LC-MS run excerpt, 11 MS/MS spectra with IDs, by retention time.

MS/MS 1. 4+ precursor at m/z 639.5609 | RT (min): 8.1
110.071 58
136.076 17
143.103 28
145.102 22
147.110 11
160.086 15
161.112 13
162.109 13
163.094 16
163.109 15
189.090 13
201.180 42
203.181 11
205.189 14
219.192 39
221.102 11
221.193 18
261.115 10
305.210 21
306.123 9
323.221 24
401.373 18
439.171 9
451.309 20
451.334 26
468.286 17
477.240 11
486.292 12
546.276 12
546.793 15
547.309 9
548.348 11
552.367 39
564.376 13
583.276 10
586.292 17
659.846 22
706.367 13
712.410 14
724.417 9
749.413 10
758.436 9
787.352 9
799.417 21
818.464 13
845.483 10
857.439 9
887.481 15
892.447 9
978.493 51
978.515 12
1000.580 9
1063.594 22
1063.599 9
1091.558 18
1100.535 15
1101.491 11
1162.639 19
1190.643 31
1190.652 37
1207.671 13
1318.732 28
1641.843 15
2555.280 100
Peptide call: (itraq8)-LRDEC(cam)IVQHGEDSC(cam)TK(itraq8)
Match probability: 99%
From protein: Cytochrome c oxidase copper chaperone (Ahy_A08g040261, A0A445BZB6)
Peak labels:
| m/z | ion |
|---|---|
| 110.071 | imm. H |
| 552.367 | y2 |
| 586.292 | b12(3+) |
| 659.846 | b8(2+) |
| 712.410 | y3 |
| 799.417 | y4 |
| 818.464 | b4 |
| 978.493 | b5 |
| 1100.535 | y7 |
| 1190.652 | b7 |
| 1318.732 | b8 |
| 1641.843 | b11 |
| 2555.280 | p |

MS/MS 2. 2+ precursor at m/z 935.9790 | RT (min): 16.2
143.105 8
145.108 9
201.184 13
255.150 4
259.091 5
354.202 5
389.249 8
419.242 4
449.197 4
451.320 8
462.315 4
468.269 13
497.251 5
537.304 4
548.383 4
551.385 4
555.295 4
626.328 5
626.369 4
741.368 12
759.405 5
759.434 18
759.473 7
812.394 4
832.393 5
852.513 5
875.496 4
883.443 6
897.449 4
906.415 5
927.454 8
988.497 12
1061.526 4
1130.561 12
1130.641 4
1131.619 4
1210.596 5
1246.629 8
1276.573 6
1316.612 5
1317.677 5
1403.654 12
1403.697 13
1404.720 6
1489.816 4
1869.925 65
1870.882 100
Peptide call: (itraq8)-YSADAAGGDAAVELTR
Match probability: 90%
Peak labels:
| m/z | ion |
|---|---|
| 389.249 | y3 |
| 468.269 | b1 |
| 537.304 | b2-H2O |
| 741.368 | b4 |
| 759.434 | y7 |
| 812.394 | b5 |
| 883.443 | b6 |
| 927.454 | p-NH3(2+) |
| 988.497 | y10 |
| 1130.561 | y12 |
| 1403.697 | y15 |

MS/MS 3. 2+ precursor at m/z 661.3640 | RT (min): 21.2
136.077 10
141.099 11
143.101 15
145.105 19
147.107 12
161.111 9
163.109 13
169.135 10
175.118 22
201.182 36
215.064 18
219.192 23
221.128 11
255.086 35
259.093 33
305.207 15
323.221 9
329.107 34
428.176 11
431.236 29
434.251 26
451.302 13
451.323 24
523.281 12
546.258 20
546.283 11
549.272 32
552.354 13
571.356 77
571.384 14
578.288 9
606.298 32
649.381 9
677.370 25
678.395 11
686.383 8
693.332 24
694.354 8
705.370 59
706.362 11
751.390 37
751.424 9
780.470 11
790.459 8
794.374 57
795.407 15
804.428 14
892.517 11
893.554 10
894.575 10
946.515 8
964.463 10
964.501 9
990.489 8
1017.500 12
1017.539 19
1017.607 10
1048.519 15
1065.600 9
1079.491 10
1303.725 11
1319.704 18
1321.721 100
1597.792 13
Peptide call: (itraq8)-SMLDPVLSR
Match probability: 90%
From protein: Phthiocerol/phthiodiolone dimycocerosyl transferase C-terminal domain-containing protein (Ahy_A02g005635, A0A445E7G4)
Peak labels:
| m/z | ion |
|---|---|
| 175.118 | y1 |
| 523.281 | b2 |
| 571.356 | y5 |
| 686.383 | y6 |
| 751.390 | b4 |

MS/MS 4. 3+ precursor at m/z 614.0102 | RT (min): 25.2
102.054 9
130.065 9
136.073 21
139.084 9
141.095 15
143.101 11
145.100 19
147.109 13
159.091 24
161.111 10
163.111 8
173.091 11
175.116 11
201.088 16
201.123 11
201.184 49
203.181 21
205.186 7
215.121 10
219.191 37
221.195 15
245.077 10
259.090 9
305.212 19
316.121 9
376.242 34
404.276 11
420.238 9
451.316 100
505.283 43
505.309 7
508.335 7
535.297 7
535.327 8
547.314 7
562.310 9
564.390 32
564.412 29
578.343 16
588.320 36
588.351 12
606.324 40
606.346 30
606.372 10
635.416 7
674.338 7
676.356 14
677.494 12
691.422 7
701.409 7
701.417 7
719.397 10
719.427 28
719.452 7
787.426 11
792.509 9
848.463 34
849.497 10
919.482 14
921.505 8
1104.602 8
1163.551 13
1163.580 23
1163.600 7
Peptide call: (itraq8)-AETIEAEDLLK(itraq8)
Match probability: 99%
From protein: 5'-nucleotidase domain-containing protein (Ahy_A01g000554, A0A445EKR7)
Peak labels:
| m/z | ion |
|---|---|
| 102.054 | imm. E |
| 305.212 | intact tag |
| 451.316 | y1 |
| 505.283 | b2 |
| 564.412 | y2 |
| 578.343 | a3 |
| 588.320 | b3-H2O |
| 606.346 | b3 |
| 677.494 | y3 |
| 701.417 | b4-H2O |
| 719.427 | b4 |
| 792.509 | y4 |
| 848.463 | b5 |
| 1104.602 | y7-NH3 |
| 1163.580 | b8 |

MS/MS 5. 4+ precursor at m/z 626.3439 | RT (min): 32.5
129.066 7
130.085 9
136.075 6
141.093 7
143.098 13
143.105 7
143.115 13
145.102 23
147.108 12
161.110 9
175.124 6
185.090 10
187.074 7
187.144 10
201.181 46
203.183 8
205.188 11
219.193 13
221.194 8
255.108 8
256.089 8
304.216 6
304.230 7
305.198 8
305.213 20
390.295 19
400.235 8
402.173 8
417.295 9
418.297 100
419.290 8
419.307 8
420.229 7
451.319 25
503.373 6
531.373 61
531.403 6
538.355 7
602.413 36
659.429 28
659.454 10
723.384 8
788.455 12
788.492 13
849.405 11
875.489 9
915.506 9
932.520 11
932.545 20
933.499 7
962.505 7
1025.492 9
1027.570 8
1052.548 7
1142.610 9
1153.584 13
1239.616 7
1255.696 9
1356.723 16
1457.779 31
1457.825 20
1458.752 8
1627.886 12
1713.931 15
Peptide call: (itraq8)-LLAGESGITTIDRFDASK(itraq8)
Match probability: 99%
Peak labels:
| m/z | ion |
|---|---|
| 129.066 | int. AG |
| 305.198 | y3(2+) |
| 305.213 | intact tag |
| 390.295 | a1 |
| 418.297 | b1 |
| 451.319 | y1 |
| 531.373 | b2 |
| 538.355 | y2 |
| 602.413 | b3 |
| 659.429 | b4 |
| 788.492 | b5 |
| 932.545 | b7 |
| 1027.570 | y6 |
| 1142.610 | y7 |
| 1255.696 | y8 |
| 1356.723 | y9 |
| 1457.779 | y10 |
| 1457.825 | b12-H2O |
| 1627.886 | y12 |

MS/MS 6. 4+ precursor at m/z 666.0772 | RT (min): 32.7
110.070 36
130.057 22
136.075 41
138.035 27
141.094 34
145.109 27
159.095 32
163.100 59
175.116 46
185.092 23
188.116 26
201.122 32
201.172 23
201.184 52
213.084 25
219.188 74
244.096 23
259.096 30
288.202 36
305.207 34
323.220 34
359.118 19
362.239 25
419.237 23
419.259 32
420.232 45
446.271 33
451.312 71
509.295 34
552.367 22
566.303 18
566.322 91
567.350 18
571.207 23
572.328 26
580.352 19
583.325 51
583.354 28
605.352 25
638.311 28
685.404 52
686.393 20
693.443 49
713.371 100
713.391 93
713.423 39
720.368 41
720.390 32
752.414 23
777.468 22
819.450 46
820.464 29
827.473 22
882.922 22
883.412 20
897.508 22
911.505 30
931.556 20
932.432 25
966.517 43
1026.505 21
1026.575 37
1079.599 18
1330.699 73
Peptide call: (itraq8)-GFGFIAPDDGGEDLFVHHSAIR
Match probability: 99%
From protein: Uncharacterized protein (Ahy_A08g038295, A0A445BT49)
Peak labels:
| m/z | ion |
|---|---|
| 110.070 | imm. H |
| 175.116 | y1 |
| 288.202 | y2 |
| 359.118 | int. DGGE |
| 362.239 | b1 |
| 446.271 | y4 |
| 509.295 | b2 |
| 566.303 | y5-NH3 |
| 566.322 | b3 |
| 583.325 | y5 |
| 713.391 | b4 |
| 720.390 | y6 |
| 819.450 | y7 |
| 882.922 | y16(2+) |
| 897.508 | b6 |
| 966.517 | y8 |
| 1079.599 | y9 |

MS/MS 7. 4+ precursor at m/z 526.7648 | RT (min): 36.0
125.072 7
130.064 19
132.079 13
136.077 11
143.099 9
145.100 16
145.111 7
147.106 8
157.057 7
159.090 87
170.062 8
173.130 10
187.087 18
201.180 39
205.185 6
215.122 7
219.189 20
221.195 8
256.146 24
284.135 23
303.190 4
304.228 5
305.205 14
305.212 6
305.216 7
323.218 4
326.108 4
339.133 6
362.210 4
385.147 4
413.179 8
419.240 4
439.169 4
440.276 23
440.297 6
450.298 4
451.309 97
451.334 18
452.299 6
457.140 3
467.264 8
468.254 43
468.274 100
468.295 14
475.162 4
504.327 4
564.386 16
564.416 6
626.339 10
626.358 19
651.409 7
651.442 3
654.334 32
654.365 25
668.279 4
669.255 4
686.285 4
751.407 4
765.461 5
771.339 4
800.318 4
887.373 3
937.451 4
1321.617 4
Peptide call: (itraq8)-YWPWEDGTNSLK(itraq8)
Match probability: 90%
Peak labels:
| m/z | ion |
|---|---|
| 136.077 | imm. Y |
| 159.090 | imm. W |
| 305.212 | intact tag |
| 413.179 | int. PWE |
| 440.276 | a1 |
| 451.309 | y1 |
| 468.274 | b1 |
| 626.358 | a2 |
| 651.442 | y3 |
| 654.365 | b2 |
| 751.407 | b3 |
| 1321.617 | b8-H2O |

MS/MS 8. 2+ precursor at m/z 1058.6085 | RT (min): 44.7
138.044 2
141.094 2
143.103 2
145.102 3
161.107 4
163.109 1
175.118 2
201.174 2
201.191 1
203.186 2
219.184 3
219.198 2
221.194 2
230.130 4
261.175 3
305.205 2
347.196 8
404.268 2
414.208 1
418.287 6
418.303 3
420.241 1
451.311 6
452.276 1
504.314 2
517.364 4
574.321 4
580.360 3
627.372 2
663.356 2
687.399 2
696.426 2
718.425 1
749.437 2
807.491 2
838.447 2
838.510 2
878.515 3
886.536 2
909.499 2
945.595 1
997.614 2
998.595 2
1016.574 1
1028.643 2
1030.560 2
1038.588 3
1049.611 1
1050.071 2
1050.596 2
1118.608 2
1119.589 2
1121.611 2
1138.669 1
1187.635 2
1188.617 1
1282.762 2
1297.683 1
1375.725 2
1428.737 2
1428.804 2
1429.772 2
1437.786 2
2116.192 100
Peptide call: (itraq8)-LVSYAAEVTAQVEK(itraq8)
Match probability: 90%
Peak labels:
| m/z | ion |
|---|---|
| 418.303 | b1 |
| 451.311 | y1 |
| 517.364 | b2 |
| 580.360 | y2 |
| 749.437 | b4-H2O |
| 807.491 | y4 |
| 838.510 | b5 |
| 878.515 | y5 |
| 1038.588 | b7 |
| 1049.611 | p-H2O(2+) |
| 1437.786 | b11 |

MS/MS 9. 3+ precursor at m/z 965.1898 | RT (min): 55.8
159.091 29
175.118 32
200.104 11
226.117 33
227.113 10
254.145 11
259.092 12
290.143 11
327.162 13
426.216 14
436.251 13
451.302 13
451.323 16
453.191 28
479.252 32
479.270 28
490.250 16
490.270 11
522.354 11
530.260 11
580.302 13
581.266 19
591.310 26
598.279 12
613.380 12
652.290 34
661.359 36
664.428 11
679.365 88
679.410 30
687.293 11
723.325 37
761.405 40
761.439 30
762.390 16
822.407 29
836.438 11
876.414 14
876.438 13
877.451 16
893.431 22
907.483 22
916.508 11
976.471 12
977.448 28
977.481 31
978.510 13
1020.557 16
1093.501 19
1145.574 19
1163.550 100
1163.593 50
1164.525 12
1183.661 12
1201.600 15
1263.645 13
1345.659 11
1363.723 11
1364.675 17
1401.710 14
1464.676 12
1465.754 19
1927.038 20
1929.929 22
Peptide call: (itraq8)-TMLGEALYPLVDQLEHDAAAK(itraq8)
Match probability: 90%
Peak labels:
| m/z | ion |
|---|---|
| 451.323 | y1 |
| 522.354 | y2 |
| 664.428 | y4 |
| 761.439 | y5-H2O |
| 836.438 | b5 |
| 907.483 | b6 |
| 916.508 | y6 |
| 1020.557 | b7 |
| 1401.710 | y10 |

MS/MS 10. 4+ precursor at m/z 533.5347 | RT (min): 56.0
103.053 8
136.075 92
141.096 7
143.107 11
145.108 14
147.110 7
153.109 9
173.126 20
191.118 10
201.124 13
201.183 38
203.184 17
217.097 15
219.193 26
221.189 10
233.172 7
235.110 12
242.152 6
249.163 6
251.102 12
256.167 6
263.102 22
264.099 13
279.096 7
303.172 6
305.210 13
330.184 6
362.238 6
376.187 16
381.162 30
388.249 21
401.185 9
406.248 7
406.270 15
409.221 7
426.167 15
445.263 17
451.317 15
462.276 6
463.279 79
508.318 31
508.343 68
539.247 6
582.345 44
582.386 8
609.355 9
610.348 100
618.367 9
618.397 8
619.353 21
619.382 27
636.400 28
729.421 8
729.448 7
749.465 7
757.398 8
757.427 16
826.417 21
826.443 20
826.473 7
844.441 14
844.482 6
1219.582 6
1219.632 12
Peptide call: (itraq8)-TGFFSLFDYIQGK(itraq8)
Match probability: 99%
Peak labels:
| m/z | ion |
|---|---|
| 136.075 | imm. Y |
| 201.124 | int. SL |
| 242.152 | int. IQ |
| 251.102 | int. DY-CO |
| 263.102 | int. FD |
| 279.096 | int. DY |
| 305.210 | intact tag |
| 376.187 | int. LFD |
| 426.167 | int. FDY |
| 445.263 | b2-H2O |
| 451.317 | y1 |
| 463.279 | b2 |
| 508.343 | y2 |
| 539.247 | int. LFDY |
| 582.345 | a3 |
| 610.348 | b3 |
| 619.382 | y3-NH3 |
| 636.400 | y3 |
| 729.421 | a4 |
| 757.427 | b4 |
| 826.443 | b5-H2O |
| 844.441 | b5 |
| 1219.632 | b8 |

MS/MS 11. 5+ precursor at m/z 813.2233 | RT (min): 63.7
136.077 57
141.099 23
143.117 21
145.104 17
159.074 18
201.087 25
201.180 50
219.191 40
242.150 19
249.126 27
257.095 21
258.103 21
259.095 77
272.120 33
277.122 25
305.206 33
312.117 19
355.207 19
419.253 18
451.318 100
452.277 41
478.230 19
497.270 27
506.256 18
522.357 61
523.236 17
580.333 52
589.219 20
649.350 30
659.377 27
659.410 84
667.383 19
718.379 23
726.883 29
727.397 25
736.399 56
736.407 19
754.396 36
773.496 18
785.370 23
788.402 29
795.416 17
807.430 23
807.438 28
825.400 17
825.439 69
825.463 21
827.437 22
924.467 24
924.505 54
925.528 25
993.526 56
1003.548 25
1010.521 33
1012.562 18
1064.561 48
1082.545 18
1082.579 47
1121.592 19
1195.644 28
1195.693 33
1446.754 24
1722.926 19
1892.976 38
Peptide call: (itraq8)-FQSSAVSALQEAAEAYLVGLFEDTNLC(cam)AIHAK(itraq8)
Match probability: 90%
From protein: Histone H3 (Ahy_A08g039081, A0A445A966)
Peak labels:
| m/z | ion |
|---|---|
| 136.077 | imm. Y |
| 159.074 | int. SA |
| 201.087 | int. EA |
| 242.150 | int. LQ |
| 272.120 | int. EAA |
| 451.318 | y1 |
| 452.277 | b1 |
| 522.357 | y2 |
| 580.333 | b2 |
| 649.350 | b3-H2O |
| 659.410 | y3 |
| 667.383 | b3 |
| 736.399 | b4-H2O |
| 754.396 | b4 |
| 788.402 | y11(2+) |
| 807.430 | b5-H2O |
| 825.439 | b5 |
| 924.505 | b6 |
| 993.526 | b7-H2O |
| 1003.548 | y6 |
| 1064.561 | b8-H2O |
| 1082.579 | b8 |
| 1195.644 | b9 |
| 1446.754 | y10 |
| 1892.976 | y14 |

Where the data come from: The analysed material came from Arachis hypogaea. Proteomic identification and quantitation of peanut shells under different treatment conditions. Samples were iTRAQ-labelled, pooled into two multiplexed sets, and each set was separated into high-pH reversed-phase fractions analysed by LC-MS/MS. Sample details: run type: fraction series; material: shell; extract: high-pH reversed-phase peptide fraction; itraq channels: mixed treatment conditions. The proteins had been digested by trypsin. Recorded on TripleTOF 5600.